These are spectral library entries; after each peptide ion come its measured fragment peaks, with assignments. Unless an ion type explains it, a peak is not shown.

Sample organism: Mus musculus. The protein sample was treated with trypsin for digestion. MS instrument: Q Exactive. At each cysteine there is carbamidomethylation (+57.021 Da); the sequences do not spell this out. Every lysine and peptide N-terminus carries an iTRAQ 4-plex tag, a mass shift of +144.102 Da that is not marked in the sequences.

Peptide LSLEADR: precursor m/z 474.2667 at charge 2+
(773.4160,8) = b6
(690.3420,75) = y6
(658.3840,5) = b5
(603.3100,11) = y5
(587.3520,17) = b4
(559.3590,3) = a4
(490.2250,11) = y4
(465.2610,4) = prec-H2O 2+
(458.3090,11) = b3
(440.2990,4) = b3-H2O
(430.3140,8) = a3
(401.2030,3) = int(SLEA)
(361.1830,25) = y3
(345.2260,11) = b2
(344.1530,8) = y3-NH3
(330.1660,6) = int(SLE)
(273.1190,12) = y2-NH3
(258.1930,14) = b1
(243.1340,4) = int(LE)
(230.1980,11) = a1
(201.1230,11) = int(SL)
(175.1190,100) = y1
(173.1280,8) = int(SL-CO)
(158.0920,17) = y1-NH3
(145.1080,45) = tag ion
(112.0870,5) = immonium R-NH3
P(correct): 0.99

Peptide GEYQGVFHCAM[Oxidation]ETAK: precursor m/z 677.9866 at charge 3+
(925.4560,15) = b7
(906.4480,15) = y7-CH4SO
(778.3840,28) = b6
(750.3900,10) = a6
(746.4180,13) = y6-CH4SO
(675.3810,12) = y5-CH4SO
(622.2930,11) = b4
(592.3420,9) = y4
(574.3330,8) = y4-H2O
(494.2370,10) = b3
(463.3000,13) = y3
(362.2520,17) = y2
(331.1730,7) = b2
(291.2150,100) = y1
(145.1080,34) = tag ion
(136.0760,20) = immonium Y
(133.0430,8) = immonium C(cam)
(120.0810,22) = immonium F
(110.0710,53) = immonium H
P(correct): 0.99

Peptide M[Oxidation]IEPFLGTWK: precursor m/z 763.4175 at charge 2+
(1121.6160,7) = y8
(1103.6071,6) = y8-H2O
(992.5690,50) = y7
(974.5570,8) = y7-H2O
(895.5160,9) = y6
(748.4480,20) = y5
(731.4230,9) = y5-NH3
(635.3640,39) = y4
(617.3550,13) = y4-H2O
(578.3400,17) = y3
(534.2730,21) = b3
(477.2950,41) = y2
(470.2730,38) = b3-CH4SO
(405.2280,8) = b2
(341.2300,9) = b2-CH4SO
(292.1450,34) = b1
(291.2150,100) = y1
(245.1280,14) = int(PF)
(217.1340,11) = int(PF-CO)
(159.0920,17) = immonium W
(145.1080,41) = tag ion
(120.0810,50) = immonium F
P(correct): 0.99

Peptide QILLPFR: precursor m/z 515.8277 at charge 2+
(758.4920,100) = y6
(645.4090,67) = y5
(612.4210,33) = b4
(595.3940,10) = b4-NH3
(584.4250,4) = a4
(532.3240,35) = y4
(507.3170,32) = prec-NH3 2+
(499.3360,61) = b3
(482.3100,6) = b3-NH3
(471.3410,11) = a3
(419.2400,51) = y3
(402.2120,86) = y3-NH3
(401.2280,6) = y3-H2O
(386.2520,47) = b2
(358.2570,8) = a2
(322.1880,3) = y2
(305.1610,16) = y2-NH3
(273.1680,76) = b1
(245.1730,21) = a1
(245.1280,17) = int(PF)
(227.1760,9) = int(IL)
(217.1340,15) = int(PF-CO)
(211.1440,3) = int(LP)
(199.1810,6) = int(IL-CO)
(175.1190,74) = y1
(158.0930,13) = y1-NH3
(145.1080,40) = tag ion
(120.0810,10) = immonium F
(112.0870,4) = immonium R-NH3
P(correct): 0.99

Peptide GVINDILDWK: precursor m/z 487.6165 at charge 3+
(643.3530,49) = b5
(477.2940,32) = y2
(414.2830,11) = b3
(301.1990,24) = b2
(291.2150,100) = y1
(159.0910,40) = immonium W
(145.1080,49) = tag ion
P(correct): 0.98

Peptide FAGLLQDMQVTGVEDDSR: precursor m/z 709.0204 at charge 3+
(977.4570,26) = y9
(889.4920,100) = b7
(878.3830,90) = y8
(777.3370,47) = y7
(774.4620,29) = b6
(646.4050,51) = b5
(621.2470,48) = y5
(533.3200,99) = b4
(505.3270,41) = a4
(492.2090,20) = y4
(420.2360,43) = b3
(377.1770,24) = y3
(262.1510,78) = y2
(175.1190,91) = y1
(158.0930,28) = y1-NH3
(145.1090,47) = tag ion
(120.0810,94) = immonium F
(104.0530,29) = immonium M
(102.0550,21) = immonium E
(101.0710,20) = immonium Q
P(correct): 0.90